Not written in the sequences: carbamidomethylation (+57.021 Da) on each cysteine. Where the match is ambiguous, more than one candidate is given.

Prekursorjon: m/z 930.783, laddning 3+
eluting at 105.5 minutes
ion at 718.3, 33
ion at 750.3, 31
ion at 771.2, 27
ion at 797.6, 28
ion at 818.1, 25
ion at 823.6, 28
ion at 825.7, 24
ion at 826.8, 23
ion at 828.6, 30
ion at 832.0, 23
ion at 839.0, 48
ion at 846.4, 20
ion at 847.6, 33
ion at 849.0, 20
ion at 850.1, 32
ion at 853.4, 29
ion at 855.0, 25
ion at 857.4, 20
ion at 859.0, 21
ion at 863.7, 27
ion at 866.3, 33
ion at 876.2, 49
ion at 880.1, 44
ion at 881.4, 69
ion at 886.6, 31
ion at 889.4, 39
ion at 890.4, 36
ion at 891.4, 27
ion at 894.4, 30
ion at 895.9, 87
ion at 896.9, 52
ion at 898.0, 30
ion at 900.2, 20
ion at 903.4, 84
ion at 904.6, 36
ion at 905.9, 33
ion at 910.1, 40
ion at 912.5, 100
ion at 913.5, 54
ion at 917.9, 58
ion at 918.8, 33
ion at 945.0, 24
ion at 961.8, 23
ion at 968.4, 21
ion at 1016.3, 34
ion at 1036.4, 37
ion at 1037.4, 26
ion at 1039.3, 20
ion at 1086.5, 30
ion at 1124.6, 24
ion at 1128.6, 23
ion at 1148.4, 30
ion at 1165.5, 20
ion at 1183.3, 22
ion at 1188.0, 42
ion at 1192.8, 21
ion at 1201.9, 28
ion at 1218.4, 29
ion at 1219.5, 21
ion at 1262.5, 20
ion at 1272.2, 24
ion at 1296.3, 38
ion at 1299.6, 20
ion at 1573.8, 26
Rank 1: SLFEDYLSVEELFSDGIQSDVIER
Match confidence: 90%
Other candidates: none
Share of listed intensity explained: 11%; Cleavages seen: 6 of 23; Observed mass: 2789.327 Da; Order not shown by the fragments: S1-L7, S8-F13, S14-D15, G16-I17, S19-V21, I22-R24
Marked peaks: 718.3 is y6, 846.4 is y7, 1016.3 is y9, 1218.4 is y11, 961.8 is y17 2+, 1188.0 is b21 2+, 1165.5 is b10-H2O, 1299.6 is b23-H2O 2+, 1219.5 is y11 isotope

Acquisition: The digestion used trypsin. Acquired with CID fragmentation. Expect fragment mass errors of up to 0.5 m/z.